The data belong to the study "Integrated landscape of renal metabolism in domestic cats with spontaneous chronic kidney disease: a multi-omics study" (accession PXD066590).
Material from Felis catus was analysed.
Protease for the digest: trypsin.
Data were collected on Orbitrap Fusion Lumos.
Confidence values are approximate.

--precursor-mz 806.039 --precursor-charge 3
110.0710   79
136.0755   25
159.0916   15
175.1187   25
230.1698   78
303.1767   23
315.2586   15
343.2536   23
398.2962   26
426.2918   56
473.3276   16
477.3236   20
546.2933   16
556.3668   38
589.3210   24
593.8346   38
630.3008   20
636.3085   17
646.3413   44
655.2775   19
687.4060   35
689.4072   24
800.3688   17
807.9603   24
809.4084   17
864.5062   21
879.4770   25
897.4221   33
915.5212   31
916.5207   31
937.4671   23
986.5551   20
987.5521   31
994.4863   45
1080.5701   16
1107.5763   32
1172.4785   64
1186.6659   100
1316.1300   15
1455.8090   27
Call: [TMT6plex]-MVEGYQGLHC[Carbamidomethyl]DNFTSSWR
P(correct): 0.99
Modifications: a TMT 6/10/11-plex tag on the N-terminus and carbamidomethylation on C10; Molecular formula: C102[13C]4H155N28[15N]O32S2; Calculated mass: 2415.0939 Da; Intensity explained: 45%; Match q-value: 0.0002; Protein: Plectin (PYGM, A0ABI7VTX6); Precursor neutral mass: 2415.095 Da; Residues whose order the peaks leave open: M1-E3, C10-D11, N12-F13, T14-W17
Peak assignments: imm(H) at 110.0710; imm(Y) at 136.0755; imm(W) at 159.0916; y1 at 175.1187; whole tag at 230.1698; b3 at 589.3210; y5 at 636.3085; b4 at 646.3413; y10²⁺ at 655.2775; precursor-NH3³⁺ at 800.3688; b5 at 809.4084; y7 at 897.4221; b6 at 937.4671; b7 at 994.4863; b8 at 1107.5763; y9 at 1172.4785